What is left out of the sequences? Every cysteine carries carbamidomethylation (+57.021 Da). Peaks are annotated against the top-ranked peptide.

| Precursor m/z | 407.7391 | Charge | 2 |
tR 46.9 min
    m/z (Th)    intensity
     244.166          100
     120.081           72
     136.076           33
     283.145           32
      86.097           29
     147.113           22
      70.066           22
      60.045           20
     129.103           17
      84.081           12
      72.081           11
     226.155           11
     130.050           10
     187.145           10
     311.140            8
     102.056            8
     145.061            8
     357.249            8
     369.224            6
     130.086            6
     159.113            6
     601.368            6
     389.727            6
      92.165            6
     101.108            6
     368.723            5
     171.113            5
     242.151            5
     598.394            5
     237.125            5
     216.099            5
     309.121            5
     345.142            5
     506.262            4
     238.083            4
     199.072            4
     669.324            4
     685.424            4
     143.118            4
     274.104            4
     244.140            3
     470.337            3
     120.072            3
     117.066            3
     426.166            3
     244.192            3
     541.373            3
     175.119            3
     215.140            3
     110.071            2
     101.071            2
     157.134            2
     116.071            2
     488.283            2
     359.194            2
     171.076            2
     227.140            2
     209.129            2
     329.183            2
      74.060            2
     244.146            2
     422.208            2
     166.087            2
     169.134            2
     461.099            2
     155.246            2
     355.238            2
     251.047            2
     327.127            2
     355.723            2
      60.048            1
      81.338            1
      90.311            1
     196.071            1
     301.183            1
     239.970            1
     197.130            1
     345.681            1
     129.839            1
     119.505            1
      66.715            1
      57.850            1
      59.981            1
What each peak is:
imm S	60.045
imm P	70.066
imm K-NH3	84.081
imm L/I	86.097
imm K	101.108
a1	102.056
y1-H2O	129.103
y1-NH3	130.086
y1	147.113
AGS internal	216.099
y2-H2O	226.155
y2-NH3	227.140
y2	244.166
b4-H2O	327.127
AGSI internal	329.183
b4	345.142
y3	357.249
y4	470.337
y7	685.424
First choice: EAGSILPK
Est. probability: 0.98
Also possible: -
Formula: C36H63N9O12 | Monoisotopic mass: 813.4596 Da | Precursor error: +4.9 ppm | Intensity explained: 45% | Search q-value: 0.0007 | Source protein: Cathepsin R (Ctsr, Q9JIA9) | Precursor neutral mass: 813.464 Da | Stretches of unproven order: A2-S4

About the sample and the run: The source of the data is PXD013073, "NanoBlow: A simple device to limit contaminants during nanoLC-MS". organism=Mus musculus. Recorded for this sample: material: brain tryptic digest; dose: 100 ng peptide injected. The digestion used trypsin. The spectra come from Q Exactive, and fragmentation was by HCD.